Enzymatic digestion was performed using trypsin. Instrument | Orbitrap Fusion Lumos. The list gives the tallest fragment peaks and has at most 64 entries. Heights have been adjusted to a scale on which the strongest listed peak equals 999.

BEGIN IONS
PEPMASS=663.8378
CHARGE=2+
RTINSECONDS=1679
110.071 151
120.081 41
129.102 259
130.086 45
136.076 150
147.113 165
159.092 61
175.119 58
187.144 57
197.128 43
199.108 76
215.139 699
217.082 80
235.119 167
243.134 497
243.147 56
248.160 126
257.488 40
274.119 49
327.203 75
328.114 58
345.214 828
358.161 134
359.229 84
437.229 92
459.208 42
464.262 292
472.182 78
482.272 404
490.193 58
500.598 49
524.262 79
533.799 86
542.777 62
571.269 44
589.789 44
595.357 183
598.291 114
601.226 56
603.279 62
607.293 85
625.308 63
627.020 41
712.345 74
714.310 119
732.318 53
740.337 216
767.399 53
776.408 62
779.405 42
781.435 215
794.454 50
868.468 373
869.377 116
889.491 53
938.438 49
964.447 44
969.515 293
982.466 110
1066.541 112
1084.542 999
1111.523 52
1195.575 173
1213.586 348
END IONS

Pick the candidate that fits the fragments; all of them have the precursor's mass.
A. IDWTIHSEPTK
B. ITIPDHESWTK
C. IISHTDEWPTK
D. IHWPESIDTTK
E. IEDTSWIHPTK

E = IEDTSWIHPTK. Count the b and y ions that match: 6 for A, 5 for B, 6 for C, 5 for D and 17 for E.

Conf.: near certain
Ions assigned: 1084.542 y9; 345.214 y3; 215.139 a2; 243.134 b2; 482.272 y4; 868.468 y7; 1213.586 y10; 969.515 y8; 464.262 y4-18; 129.102 y1-18; 781.435 y6; 595.357 y5; 1195.575 y10-18; 235.119 int. HP; 147.113 y1; 110.071 imm(H); 358.161 b3; 248.160 y2; 714.310 b6-18; 598.291 y10-18^2+; 1066.541 y9-18; 982.466 b8; 437.229 int. WIH; 607.293 y10^2+; 217.082 int. DT; 524.262 int. SWIH; 199.108 int. PT; 327.203 y3-18; 542.777 y9^2+; 159.092 imm(W); 490.193 int. DTSW; 732.318 b6; 274.119 int. SW; 130.086 y1-17; 964.447 b8-18; 459.208 b4